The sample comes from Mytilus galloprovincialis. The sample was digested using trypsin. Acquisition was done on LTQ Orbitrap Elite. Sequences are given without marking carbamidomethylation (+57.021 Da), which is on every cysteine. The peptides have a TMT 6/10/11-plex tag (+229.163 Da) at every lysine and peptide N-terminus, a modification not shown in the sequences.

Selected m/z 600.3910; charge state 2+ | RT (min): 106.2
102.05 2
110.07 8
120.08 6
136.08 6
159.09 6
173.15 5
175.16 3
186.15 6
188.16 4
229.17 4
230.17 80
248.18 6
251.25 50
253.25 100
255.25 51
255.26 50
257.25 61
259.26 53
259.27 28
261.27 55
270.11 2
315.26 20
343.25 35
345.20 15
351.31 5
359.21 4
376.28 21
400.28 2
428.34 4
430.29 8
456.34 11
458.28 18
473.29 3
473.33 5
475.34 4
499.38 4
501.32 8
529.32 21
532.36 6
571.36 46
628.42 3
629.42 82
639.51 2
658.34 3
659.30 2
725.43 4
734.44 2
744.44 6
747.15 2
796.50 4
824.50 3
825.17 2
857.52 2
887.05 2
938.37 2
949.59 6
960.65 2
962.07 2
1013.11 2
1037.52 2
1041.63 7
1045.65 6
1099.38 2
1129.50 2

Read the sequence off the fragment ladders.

The precursor at m/z 600.3910 with charge 2+ has a neutral mass of 1198.767 Da.

In the y series, reading runs from the C-terminus and begins at water plus a proton (19.018):
y1 376.28: +357.26 = K(+229.16)
y2 475.34: +99.06 = V
y3 532.36: +57.02 = G
y4 629.42: +97.06 = P
y5 744.44: +115.02 = D
y6 857.52: +113.08 = L/I
Remaining mass between the last y ion and MH+: 342.25 = L/I with the terminal +229.16

b ladder (N-terminus first), start = proton (1.007):
b1 343.25: +342.24 = L/I with the terminal +229.16
b2 456.34: +113.09 = L/I
b3 571.36: +115.02 = D
b5 725.43: +154.07 = possibly G + P (order not shown)
b6 824.50: +99.07 = V
Difference between MH+ less water and the last b ion: 357.26 = K(+229.16)

This spectrum was matched to LIDPGVK, which has a computed mass of 1198.769 Da. The masses do not tell L from I, so that choice is not read from the ladders.

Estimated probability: 99%
Ions assigned: intact tag 230.17; internal-DPG 270.11; a_1+ 315.26; b_1+ 343.25; y_1+ 376.28; a_2+ 428.34; b_2+ 456.34; y_2+ 475.34; y_3+ 532.36; b_3+ 571.36; y_4+ 629.42; b_5+ 725.43; y_5+ 744.44; b_6+ 824.50; y_6+ 857.52